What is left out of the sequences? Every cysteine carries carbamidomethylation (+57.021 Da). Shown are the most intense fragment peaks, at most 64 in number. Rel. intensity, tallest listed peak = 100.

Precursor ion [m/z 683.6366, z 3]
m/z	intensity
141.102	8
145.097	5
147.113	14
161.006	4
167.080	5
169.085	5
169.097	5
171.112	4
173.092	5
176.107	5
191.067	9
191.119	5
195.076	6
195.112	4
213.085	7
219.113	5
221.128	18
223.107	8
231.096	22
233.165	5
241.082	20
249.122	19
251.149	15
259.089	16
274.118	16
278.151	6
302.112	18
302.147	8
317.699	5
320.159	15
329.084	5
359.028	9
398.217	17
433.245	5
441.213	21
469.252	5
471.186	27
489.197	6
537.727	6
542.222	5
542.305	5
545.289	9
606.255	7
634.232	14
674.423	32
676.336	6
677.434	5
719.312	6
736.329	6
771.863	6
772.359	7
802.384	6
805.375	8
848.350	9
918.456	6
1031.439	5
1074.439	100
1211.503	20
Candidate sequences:
  EEFTAFLHPEEYDYMK, 99%
Mods: none
Chemical formula: C95H129N19O30S
Matched intensity: 63%
Bonds covered: 11 of 15
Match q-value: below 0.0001
Order taken from the database: F3-T4, F6-L7, Y12-D13
Annotated peaks: 1074.439 is y8, 231.096 is a2, 441.213 is y3, 241.082 is b2-H2O, 1211.503 is y9, 249.122 is internal FT, 221.128 is internal FT-CO, 398.217 is internal FLH, 259.089 is b2, 320.159 is internal FTA, 251.149 is internal LH, 634.232 is internal PEEYD, 147.113 is y1, 848.350 is y6, 302.147 is internal FTA-H2O, 606.255 is y9²⁺, 772.359 is y12²⁺+i, 771.863 is y12²⁺, 719.312 is y5, 489.197 is y7²⁺, 537.727 is y8²⁺, 736.329 is y11²⁺, 278.151 is y2, 219.113 is internal AF, 469.252 is internal AFLH, 145.097 is internal TA-CO, 191.119 is internal AF-CO, 433.245 is internal TAFL, 173.092 is internal TA

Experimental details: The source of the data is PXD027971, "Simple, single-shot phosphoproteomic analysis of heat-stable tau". The study covers Macaca mulatta and Rattus norvegicus. The sample: material: dorsolateral prefrontal cortex; time: 7 years of age; age group: young; extract: heat-stable fraction, total lysate (unenriched). Proteins were cut into peptides with trypsin. Acquisition was done on Q Exactive.